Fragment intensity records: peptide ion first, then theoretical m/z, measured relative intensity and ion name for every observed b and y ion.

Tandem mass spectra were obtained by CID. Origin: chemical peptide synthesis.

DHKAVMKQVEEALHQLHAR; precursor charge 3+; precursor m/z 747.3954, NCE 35
246.16	2	y2
253.09	11	b2
276.15	1	b5^2
381.19	10	b3
381.21	10	y6^2
383.21	9	y3
437.75	3	y7^2
452.23	6	b4
473.27	3	y8^2
496.30	12	y4
519.28	1	b9^2
537.79	5	y9^2
551.29	6	b5
583.80	3	b10^2
602.32	2	y10^2
624.36	19	y5
648.32	2	b11^2
651.85	4	y11^2
682.33	5	b6
683.84	8	b12^2
715.88	13	y12^2
740.38	3	b13^2
761.42	22	y6
779.93	12	y13^2
808.91	13	b14^2
810.43	5	b7
845.45	28	y14^2
872.94	8	b15^2
874.50	8	y7
894.98	22	y15^2
929.49	9	b16^2
930.50	100	y16^2
938.49	2	b8
945.54	8	y8
994.55	59	y17^2
998.02	10	b17^2
1033.53	9	b18^2
1037.56	1	b9
1074.58	5	y9
1166.60	2	b10
1203.62	3	y10
1295.64	1	b11
1302.69	1	y11
1366.68	1	b12
1430.75	1	y12
1479.76	2	b13
1558.84	1	y13
1616.82	1	b14

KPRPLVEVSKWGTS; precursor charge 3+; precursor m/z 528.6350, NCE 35
207.10	1	y2
226.15	1	b2
240.16	1	b4^2
264.12	1	y3
289.65	1	y5^2
296.70	1	b5^2
333.17	1	y6^2
346.23	9	b6^2
382.26	6	b3
382.70	6	y7^2
410.76	23	b7^2
447.22	2	y8^2
450.20	7	y4
460.29	25	b8^2
479.31	9	b4
496.76	3	y9^2
503.81	5	b9^2
553.30	1	y10^2
567.85	2	b10^2
578.29	7	y5
592.39	3	b5
601.82	1	y11^2
660.89	3	b11^2
665.33	32	y6
679.88	4	y12^2
689.40	5	b12^2
691.46	8	b6
728.40	100	y13^2
739.93	11	b13^2
764.39	16	y7
820.50	5	b7
893.44	7	y8
919.57	1	b8
992.50	1	y9
1006.60	1	b9
1105.59	1	y10
1202.64	1	y11

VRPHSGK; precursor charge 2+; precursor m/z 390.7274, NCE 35
147.11	14	y1
204.13	18	y2
245.65	8	b4^2
256.18	63	b2
263.14	1	y5^2
289.16	13	b5^2
291.17	55	y3
317.67	45	b6^2
341.19	5	y6^2
353.23	3	b3
428.23	4	y4
490.29	100	b4
525.28	70	y5
577.32	32	b5
634.34	63	b6
681.38	1	y6

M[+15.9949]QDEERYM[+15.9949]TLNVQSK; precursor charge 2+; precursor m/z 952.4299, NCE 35
362.20	56	y3
391.13	6	b3
461.27	13	y4
520.17	45	b4
550.28	6	y9^2
575.31	65	y5
628.33	18	y10^2
649.21	10	b5
665.28	100	b10^2
722.30	73	b11^2
771.83	9	b12^2
789.45	72	y7
805.31	50	b6
814.88	41	y13^2
878.91	14	y14^2
936.48	14	y8
1115.41	49	b8
1255.65	49	y10
1329.54	48	b10
1443.59	21	b11
1542.66	60	b12
1670.71	14	b13

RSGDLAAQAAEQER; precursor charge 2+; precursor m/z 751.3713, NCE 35
244.14	4	b2
301.16	3	b3
304.16	1	y2
336.18	1	b7^2
400.21	3	b8^2
416.19	56	b4
416.20	56	y7^2
432.22	13	y3
471.24	2	b10^2
487.24	1	y9^2
529.27	4	b5
535.76	1	b11^2
561.26	2	y4
600.31	6	b6
601.29	3	y11^2
632.30	4	y5
664.32	2	b13^2
671.35	9	b7
673.32	2	y13^2
703.34	7	y6
799.41	12	b8
831.40	4	y7
870.44	8	b9
902.43	7	y8
941.48	12	b10
973.47	9	y9
1070.52	25	b11
1086.55	100	y10
1198.58	4	b12
1201.58	1	y11
1258.60	3	y12
1327.62	22	b13
1345.63	10	y13